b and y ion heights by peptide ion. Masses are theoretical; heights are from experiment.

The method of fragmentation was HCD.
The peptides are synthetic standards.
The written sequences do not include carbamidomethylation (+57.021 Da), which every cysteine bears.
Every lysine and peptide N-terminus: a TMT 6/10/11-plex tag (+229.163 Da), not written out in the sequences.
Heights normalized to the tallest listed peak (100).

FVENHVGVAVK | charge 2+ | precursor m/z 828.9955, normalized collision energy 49
376.276 | 39 (y1);
377.239 | 100 (b1);
428.729 | 4 (b5++);
475.344 | 14 (y2);
476.307 | 38 (b2);
546.381 | 16 (y3);
605.350 | 57 (b3);
645.450 | 4 (y4);
702.471 | 10 (y5);
719.393 | 52 (b4);
856.451 | 13 (b5);
955.520 | 3 (b6);
1012.541 | 4 (b7)

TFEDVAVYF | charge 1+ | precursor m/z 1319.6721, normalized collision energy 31
331.218 | 8 (b1);
478.286 | 6 (b2);
607.329 | 12 (b3);
722.356 | 100 (b4);
821.424 | 52 (b5);
892.461 | 94 (b6);
991.530 | 50 (b7);
1154.593 | 12 (b8)

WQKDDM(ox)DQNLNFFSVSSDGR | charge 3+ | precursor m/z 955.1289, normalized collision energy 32
175.119 | 5 (y1);
232.140 | 95 (y2);
347.167 | 5 (y3);
416.250 | 10 (b1);
434.199 | 5 (y4);
451.287 | 5 (b3++);
508.800 | 48 (b4++);
521.231 | 19 (y5);
566.314 | 100 (b5++);
620.300 | 10 (y6);
697.345 | 48 (b7++);
707.332 | 24 (y7);
761.374 | 14 (b8++);
818.396 | 29 (b9++);
854.400 | 29 (y8);
874.938 | 14 (b10++);
931.959 | 29 (b11++);
1001.469 | 19 (y9);
1005.493 | 14 (b12++);
1079.027 | 5 (b13++);
1115.512 | 24 (y10);
1228.596 | 10 (y11);
1316.623 | 5 (b18++);
1342.639 | 5 (y12);
1470.697 | 10 (y13)

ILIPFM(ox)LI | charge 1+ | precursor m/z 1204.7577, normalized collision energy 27
343.254 | 22 (b1);
392.221 | 3 (y3);
456.338 | 64 (b2);
569.422 | 100 (b3);
636.343 | 17 (y5);
749.427 | 5 (y6);
813.544 | 3 (b5);
862.511 | 2 (y7);
960.579 | 4 (b6);
1073.663 | 7 (b7)